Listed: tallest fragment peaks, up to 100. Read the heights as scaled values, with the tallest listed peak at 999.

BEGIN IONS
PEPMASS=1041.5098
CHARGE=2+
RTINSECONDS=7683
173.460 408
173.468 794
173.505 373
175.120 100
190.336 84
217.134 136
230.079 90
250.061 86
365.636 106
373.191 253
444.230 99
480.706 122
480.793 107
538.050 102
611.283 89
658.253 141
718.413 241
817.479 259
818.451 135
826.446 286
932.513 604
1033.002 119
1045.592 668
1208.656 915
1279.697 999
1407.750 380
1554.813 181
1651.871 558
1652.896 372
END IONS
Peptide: GDGSNPFQAYLDVDLTLTR (0.99)
Mods: none
Calculated mass: 2081.0065 Da
Precursor error: -0.7 ppm
Matched intensity: 66%
Bond coverage: 11 of 18
Ions assigned:
ion	m/z
y(1)	175.120
b(3)	230.079
internal PFQ	373.191
b(7)-NH3	658.253
y(6)	718.413
y(7)	817.479
y(14)++	826.446
y(8)	932.513
prec-NH3++	1033.002
y(9)	1045.592
y(10)	1208.656
y(11)	1279.697
y(12)	1407.750
y(13)	1554.813
y(14)	1651.871

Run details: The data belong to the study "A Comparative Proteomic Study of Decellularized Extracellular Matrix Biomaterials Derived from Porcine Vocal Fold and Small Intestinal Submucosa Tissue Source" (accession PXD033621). In terms of species, the sample is from Sus scrofa. The sample: material: vocal fold; treatment: native (not decellularized). Enzyme: trypsin. Instrument used: Orbitrap Fusion.